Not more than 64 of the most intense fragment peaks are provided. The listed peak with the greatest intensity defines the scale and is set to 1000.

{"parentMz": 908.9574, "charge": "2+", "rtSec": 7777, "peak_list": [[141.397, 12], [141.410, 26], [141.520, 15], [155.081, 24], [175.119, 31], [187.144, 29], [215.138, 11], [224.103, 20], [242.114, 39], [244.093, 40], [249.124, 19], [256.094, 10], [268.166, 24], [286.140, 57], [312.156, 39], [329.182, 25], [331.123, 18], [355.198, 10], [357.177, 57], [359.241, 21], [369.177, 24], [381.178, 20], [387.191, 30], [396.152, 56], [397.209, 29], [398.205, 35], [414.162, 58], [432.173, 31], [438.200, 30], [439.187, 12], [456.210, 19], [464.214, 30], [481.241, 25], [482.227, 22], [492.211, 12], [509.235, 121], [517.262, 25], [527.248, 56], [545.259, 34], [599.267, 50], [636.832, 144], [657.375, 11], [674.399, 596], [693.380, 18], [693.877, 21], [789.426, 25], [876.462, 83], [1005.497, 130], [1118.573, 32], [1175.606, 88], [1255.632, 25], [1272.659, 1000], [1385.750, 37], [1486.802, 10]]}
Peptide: GDASTLPGIESDPFAALR
How sure: 99%
Chemical formula: C79H125N21O28 | Monoisotopic mass: 1815.9003 Da | Precursor error: -0.0 ppm | Cleavages seen: 12 of 17 | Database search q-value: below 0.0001 | Organism: Bdellovibrio bacteriovorus
Annotation: 155.08 (int. PG) | 175.12 (y1) | 187.14 (int. TL-CO) | 215.14 (int. TL) | 244.09 (b3) | 268.17 (int. LPG) | 331.12 (b4) | 359.24 (y3) | 397.21 (int. PGIE) | 414.16 (b5-H2O) | 432.17 (b5) | 517.26 (a6) | 527.25 (b6-H2O) | 545.26 (b6) | 599.27 (int. PGIESD) | 636.83 (y12^2) | 657.38 (y6-NH3) | 674.40 (y6) | 693.38 (y13^2) | 693.88 (y13^2 M+1) | 789.43 (y7) | 876.46 (y8) | 1005.50 (y9) | 1118.57 (y10) | 1175.61 (y11) | 1255.63 (y12-NH3) | 1272.66 (y12) | 1385.75 (y13) | 1486.80 (y14)

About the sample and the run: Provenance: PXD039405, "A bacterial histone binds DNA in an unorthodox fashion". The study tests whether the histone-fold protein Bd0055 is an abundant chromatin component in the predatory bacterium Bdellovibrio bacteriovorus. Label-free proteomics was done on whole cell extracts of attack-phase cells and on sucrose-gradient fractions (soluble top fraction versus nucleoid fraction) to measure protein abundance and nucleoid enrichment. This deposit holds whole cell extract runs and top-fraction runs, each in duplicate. Sample conditions: organism: Bdellovibrio bacteriovorus; material: cells; extract: whole cell extract; method: Q Exactive, HCD, 120 min gradient. Proteolysis: trypsin. Peptides were fragmented with HCD.